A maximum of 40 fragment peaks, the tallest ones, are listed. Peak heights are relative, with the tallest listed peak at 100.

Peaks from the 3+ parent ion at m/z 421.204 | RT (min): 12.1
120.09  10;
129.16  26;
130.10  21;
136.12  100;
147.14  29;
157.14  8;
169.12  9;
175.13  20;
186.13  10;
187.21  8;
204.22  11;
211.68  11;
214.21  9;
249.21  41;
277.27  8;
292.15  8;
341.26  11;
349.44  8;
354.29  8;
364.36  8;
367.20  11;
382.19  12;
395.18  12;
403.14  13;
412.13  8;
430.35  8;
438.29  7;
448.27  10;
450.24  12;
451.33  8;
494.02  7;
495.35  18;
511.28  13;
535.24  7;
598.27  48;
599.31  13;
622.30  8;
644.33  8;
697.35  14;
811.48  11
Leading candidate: YISSNVCGPHGK [high]
PTMs: none | Monoisotopic mass: 1260.5921 Da | Intensity explained: 61% | Bonds covered: 11 of 11 | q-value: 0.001 | Species: Mus musculus | Stretches of unproven order: none
Ion assignments:
  129.16 y1-H2O
  136.12 imm Y
  147.14 y1
  186.13 y2-H2O
  204.22 y2
  249.21 a2
  277.27 b2
  341.26 y3
  349.44 y7++
  364.36 b3
  367.20 y11+++
  438.29 y4
  495.35 y5
  598.27 y6
  599.31 y6 isotope
  697.35 y7
  811.48 y8

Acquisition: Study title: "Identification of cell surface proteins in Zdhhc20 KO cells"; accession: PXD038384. Organism of origin: Mus musculus. Cell surface proteins biotinylated with Sulfo-NHS-SS-biotin and enriched, then digested; about 1 µg loaded on Evotips and separated on an Evosep One (15 cm column, 44 min) coupled to an Orbitrap Fusion Lumos, positive mode, with ion trap CID MS2. The sample: material: pancreatic cancer cells; genotype: wild type (parental); extract: cell surface biotinylation enrichment. Proteolysis was carried out with trypsin. MS/MS on Orbitrap Fusion Lumos, fragmentation by HCD. Fragment tolerance: 0.5 m/z.